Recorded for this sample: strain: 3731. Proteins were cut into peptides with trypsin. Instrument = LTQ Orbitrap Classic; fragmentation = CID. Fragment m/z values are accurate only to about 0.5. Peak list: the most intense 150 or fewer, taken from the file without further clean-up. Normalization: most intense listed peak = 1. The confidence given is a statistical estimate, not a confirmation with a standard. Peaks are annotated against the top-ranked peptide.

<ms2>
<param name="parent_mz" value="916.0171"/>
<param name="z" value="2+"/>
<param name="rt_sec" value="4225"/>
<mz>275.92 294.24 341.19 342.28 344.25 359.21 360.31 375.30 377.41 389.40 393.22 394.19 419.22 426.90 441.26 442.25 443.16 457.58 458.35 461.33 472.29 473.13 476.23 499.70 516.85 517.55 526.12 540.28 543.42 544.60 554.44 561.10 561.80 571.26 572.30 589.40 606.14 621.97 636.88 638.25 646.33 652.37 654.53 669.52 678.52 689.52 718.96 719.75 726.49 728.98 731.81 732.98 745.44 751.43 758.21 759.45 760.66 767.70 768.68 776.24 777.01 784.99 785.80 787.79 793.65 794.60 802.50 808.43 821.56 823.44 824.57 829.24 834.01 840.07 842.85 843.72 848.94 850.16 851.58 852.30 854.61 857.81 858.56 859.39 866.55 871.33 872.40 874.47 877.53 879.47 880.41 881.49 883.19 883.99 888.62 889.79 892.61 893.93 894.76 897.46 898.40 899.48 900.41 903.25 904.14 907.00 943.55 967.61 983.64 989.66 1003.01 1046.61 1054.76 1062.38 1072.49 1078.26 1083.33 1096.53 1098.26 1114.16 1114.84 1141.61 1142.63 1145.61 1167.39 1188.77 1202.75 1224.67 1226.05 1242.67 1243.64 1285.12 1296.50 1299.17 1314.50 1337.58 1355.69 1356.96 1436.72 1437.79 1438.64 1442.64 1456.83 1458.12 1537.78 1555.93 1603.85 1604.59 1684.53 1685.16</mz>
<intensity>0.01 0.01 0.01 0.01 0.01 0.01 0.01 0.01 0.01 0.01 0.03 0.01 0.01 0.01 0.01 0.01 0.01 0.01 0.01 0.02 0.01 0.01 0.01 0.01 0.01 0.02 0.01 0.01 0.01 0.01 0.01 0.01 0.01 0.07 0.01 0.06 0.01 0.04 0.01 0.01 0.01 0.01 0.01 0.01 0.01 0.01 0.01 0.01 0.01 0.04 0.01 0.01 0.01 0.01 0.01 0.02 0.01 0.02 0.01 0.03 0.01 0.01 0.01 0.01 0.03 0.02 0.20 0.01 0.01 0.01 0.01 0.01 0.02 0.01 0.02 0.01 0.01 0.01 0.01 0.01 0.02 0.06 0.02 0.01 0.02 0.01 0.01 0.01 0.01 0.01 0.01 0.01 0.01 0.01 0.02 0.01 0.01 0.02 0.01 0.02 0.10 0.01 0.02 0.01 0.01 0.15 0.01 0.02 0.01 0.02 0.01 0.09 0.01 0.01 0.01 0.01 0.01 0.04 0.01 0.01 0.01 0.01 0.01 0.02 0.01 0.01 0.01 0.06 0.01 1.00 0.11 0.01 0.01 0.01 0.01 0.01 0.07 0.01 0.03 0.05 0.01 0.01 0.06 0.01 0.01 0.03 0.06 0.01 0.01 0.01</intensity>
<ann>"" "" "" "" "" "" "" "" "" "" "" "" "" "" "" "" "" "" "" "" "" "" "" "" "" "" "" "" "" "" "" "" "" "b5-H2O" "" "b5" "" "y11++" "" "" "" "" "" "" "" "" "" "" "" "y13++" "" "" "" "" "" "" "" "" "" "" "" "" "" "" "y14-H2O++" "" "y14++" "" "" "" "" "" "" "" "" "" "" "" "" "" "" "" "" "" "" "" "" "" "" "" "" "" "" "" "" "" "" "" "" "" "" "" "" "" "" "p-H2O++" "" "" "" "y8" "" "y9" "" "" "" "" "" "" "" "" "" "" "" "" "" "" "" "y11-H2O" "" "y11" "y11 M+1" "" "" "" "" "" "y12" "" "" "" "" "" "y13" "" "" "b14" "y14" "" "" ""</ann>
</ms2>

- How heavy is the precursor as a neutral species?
  1830.020 Da [(m/z − 1.00728) × 2].

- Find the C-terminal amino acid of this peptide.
  Lysine, i.e. K.

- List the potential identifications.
  VQFTLPVGTELEKLEK (0.99)

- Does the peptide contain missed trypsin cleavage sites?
  1 (after K13).

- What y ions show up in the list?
  y8, y9, y11, y12, y13 and y14.

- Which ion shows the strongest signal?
  mz=1242.67; ion=y11; description=the last 11 residues (PVGTELEKLEK), charge 1+

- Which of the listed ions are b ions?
  b5 and b14.